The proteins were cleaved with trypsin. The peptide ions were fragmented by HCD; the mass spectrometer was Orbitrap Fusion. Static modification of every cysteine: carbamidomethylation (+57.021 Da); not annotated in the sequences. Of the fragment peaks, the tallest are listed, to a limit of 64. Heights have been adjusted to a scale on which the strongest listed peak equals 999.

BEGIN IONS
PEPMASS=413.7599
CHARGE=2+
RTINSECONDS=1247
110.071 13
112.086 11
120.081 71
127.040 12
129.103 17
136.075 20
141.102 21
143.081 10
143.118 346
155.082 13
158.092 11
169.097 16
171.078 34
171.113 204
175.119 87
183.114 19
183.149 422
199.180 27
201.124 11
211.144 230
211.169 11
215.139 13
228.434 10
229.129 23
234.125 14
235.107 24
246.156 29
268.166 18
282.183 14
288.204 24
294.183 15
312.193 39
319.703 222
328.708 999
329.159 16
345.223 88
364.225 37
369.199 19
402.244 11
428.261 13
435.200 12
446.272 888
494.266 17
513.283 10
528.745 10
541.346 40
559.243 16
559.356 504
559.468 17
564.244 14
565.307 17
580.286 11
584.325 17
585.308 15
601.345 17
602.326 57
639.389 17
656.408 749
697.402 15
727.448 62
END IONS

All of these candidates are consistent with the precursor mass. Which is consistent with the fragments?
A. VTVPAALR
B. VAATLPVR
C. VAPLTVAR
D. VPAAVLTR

C, i.e. VAPLTVAR. Matched fragment ions of the b and y series: 5 for A, 6 for B, 11 for C and 5 for D.

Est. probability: 99%
Annotation: 175.12 y1; 246.16 y2; 345.22 y3; 446.27 y4; 559.36 y5; 656.41 y6; 328.71 y6^2; 727.45 y7; 364.23 y7^2; 171.11 b2; 268.17 b3; 158.09 y1-17; 229.13 y2-17; 428.26 y4-18; 541.35 y5-18; 319.70 y6-18^2; 143.12 a2; 141.10 int AP-28; 169.10 int AP; 183.11 int TV-18; 183.15 int PL-28; 201.12 int TV; 211.14 int PL; 215.14 int LT; 282.18 int APL; 294.18 int PLT-18; 312.19 int PLT; 112.09 imm R-17